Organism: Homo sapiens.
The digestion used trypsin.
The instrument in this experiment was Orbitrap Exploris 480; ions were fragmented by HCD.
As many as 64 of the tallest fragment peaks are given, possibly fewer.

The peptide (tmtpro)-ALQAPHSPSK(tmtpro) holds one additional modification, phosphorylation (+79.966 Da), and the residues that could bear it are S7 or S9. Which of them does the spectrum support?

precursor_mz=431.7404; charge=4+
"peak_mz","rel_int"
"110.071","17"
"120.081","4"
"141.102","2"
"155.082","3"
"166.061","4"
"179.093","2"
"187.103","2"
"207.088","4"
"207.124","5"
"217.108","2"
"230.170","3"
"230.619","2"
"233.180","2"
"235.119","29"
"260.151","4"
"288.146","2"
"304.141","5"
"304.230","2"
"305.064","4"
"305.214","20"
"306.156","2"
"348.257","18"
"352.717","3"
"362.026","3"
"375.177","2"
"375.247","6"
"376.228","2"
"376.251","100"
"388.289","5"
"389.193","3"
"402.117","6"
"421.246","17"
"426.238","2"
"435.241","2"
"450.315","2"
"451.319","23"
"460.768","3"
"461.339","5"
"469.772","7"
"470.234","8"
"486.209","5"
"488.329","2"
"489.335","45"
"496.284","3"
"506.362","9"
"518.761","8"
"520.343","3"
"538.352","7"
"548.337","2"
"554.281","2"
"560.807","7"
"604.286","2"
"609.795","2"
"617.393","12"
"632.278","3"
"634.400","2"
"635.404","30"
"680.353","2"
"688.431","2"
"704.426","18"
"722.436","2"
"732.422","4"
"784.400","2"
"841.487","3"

The modification must be on S7, not on S9, to fit y2 at 538.352 and y3 at 635.404. It is on S7, making the peptide (tmtpro)-ALQAPHS(ph)PSK(tmtpro).

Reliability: 99%
Identified fragments: {"451.319": "y1", "538.352": "y2", "635.404": "y3", "470.234": "y5++", "518.761": "y6++", "554.281": "y7++", "376.251": "b1", "489.335": "b2", "617.393": "b3", "688.431": "b4", "520.343": "y2-H2O", "704.426": "y4-H3PO4", "352.717": "y4-H3PO4++", "841.487": "y5-H3PO4", "421.246": "y5-H3PO4++", "469.772": "y6-H3PO4++", "609.795": "y8-NH3++", "496.284": "b7-H3PO4++", "348.257": "a1", "461.339": "a2", "207.124": "int PH-CO", "235.119": "int PH", "305.064": "int HS(ph)", "306.156": "int APH", "402.117": "int PHS(ph)", "110.071": "immonium H", "305.214": "whole tag"}